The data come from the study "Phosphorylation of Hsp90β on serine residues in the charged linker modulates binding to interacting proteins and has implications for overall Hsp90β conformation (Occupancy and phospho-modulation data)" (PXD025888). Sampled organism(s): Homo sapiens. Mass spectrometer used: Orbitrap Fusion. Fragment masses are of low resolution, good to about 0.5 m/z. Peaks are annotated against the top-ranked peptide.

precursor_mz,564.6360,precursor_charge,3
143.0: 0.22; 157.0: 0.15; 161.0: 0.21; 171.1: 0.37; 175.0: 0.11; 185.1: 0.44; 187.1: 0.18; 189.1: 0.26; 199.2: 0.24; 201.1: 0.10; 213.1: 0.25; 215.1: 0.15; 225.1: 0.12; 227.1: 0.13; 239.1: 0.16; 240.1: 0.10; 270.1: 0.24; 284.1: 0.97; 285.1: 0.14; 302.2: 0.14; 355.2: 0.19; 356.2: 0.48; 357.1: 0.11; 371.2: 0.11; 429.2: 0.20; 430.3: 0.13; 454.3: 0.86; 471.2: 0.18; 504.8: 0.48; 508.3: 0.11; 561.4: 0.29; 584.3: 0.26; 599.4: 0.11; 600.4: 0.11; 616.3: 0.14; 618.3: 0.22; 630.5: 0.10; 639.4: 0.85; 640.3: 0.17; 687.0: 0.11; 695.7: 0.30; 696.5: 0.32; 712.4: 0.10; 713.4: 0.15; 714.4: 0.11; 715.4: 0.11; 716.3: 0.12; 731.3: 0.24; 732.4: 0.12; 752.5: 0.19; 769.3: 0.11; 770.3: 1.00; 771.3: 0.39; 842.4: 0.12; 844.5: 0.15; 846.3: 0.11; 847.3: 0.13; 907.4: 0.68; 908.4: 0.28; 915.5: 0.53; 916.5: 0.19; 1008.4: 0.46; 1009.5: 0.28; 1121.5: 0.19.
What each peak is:
185.1  y1+
356.2  y3+
471.2  y4+
584.3  y5+
713.4  y6+
770.3  y7+
907.4  y8+
454.3  y8++
1008.4  y9+
504.8  y9++
1121.5  y10+
561.4  y10++
639.4  y12++
752.5  y14++
189.1  b2+
302.2  b3+
225.1  y2-NH3+
630.5  y12-H2O++
687.0  y13-H2O++
171.1  b2-H2O+
284.1  b3-H2O+
161.0  a2+
357.1  y3+ 13C
771.3  y7+ 13C
908.4  y8+ 13C
1009.5  y9+ 13C
Possible peptides:
* STLLGVLTHGELDNGR(+10.01), probability 0.99
Calculated monoisotopic mass: 1690.8878 Da
Error: -0.9 ppm
Backbone bonds with an ion: 12 of 15
Protein: GTP-binding protein 1 (GTPBP1, O00178)
Location: 174-189
Species: Homo sapiens
Order not fixed by the main ion series: S1-T2, G5-V6, N14-G15